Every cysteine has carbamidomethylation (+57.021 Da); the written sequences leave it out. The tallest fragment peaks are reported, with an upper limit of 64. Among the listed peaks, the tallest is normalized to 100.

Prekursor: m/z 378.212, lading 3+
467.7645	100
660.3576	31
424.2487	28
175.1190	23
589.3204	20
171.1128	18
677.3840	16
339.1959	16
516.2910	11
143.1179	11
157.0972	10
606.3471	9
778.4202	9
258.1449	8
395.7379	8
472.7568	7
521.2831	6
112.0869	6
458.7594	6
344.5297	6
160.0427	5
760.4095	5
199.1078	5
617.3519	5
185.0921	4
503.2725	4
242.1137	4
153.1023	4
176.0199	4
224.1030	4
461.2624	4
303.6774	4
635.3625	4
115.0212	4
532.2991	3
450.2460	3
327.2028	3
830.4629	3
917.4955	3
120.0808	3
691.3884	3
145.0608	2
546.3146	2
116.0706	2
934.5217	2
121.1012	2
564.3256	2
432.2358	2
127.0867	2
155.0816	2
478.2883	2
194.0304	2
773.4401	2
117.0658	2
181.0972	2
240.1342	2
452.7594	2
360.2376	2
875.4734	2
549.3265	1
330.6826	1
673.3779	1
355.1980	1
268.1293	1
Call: TPSGIAGAFRR
Estimated probability: 99%
PTMs: none; Calculated mass: 1131.6149 Da; Matched intensity: 79%; Species: Mus musculus; Observed mass: 1131.614 Da
Peak identities:
467.7645	100 y9++
660.3576	31 y6-NH3
424.2487	28 y8++
175.1190	23 y1
589.3204	20 y5-NH3
171.1128	18 a2
677.3840	16 y6
339.1959	16 y6++
516.2910	11 y10++
143.1179	11 unknown
157.0972	10 internal-PS-CO
606.3471	9 y5
778.4202	9 unknown
258.1449	8 a3
395.7379	8 y7++
472.7568	7 unknown
521.2831	6 unknown
112.0869	6 imm(R-NH3)
458.7594	6 y9-H2O++
344.5297	6 y10+++
160.0427	5 unknown
760.4095	5 unknown
199.1078	5 b2
617.3519	5 unknown
185.0921	4 internal-PS
503.2725	4 unknown
242.1137	4 internal-PSG
153.1023	4 unknown
176.0199	4 unknown
224.1030	4 internal-PSG-H2O
461.2624	4 y3-NH3
303.6774	4 y5++
635.3625	4 unknown
115.0212	4 unknown
532.2991	3 y4-NH3
450.2460	3 unknown
327.2028	3 unknown
830.4629	3 y8-NH3
917.4955	3 y9-NH3
120.0808	3 imm(F)
691.3884	3 unknown
145.0608	2 internal-SG
546.3146	2 unknown
116.0706	2 unknown
934.5217	2 y9
121.1012	2 unknown
564.3256	2 unknown
432.2358	2 internal-GAFR
127.0867	2 unknown
155.0816	2 unknown
478.2883	2 y3
194.0304	2 unknown
773.4401	2 y7-NH3
117.0658	2 internal-SG-CO
181.0972	2 b2-H2O
240.1342	2 unknown
452.7594	2 unknown
360.2376	2 unknown
875.4734	2 unknown
549.3265	1 y4
330.6826	1 y6-NH3++
673.3779	1 unknown
355.1980	1 internal-PSGI
268.1293	1 b3-H2O

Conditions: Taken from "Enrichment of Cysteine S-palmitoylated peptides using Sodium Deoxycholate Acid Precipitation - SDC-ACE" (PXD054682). Species in the dataset: Acyrthosiphon pisum and Mus musculus. The sample: material: tissue membrane protein fraction (pooled TMT mix of six tissues); tmt channels: kidney, heart, brain, liver, brown adipose tissue, white adipose tissue (2 replicates each), tissue mixture; extract: SDC-ACE enriched de-palmitoylated peptides; method: TMTpro labelling, high pH RP fractionation, Orbitrap Exploris 480, HCD; fraction: high pH fraction 02. Enzyme used for proteolysis: trypsin. Fragmentation by HCD.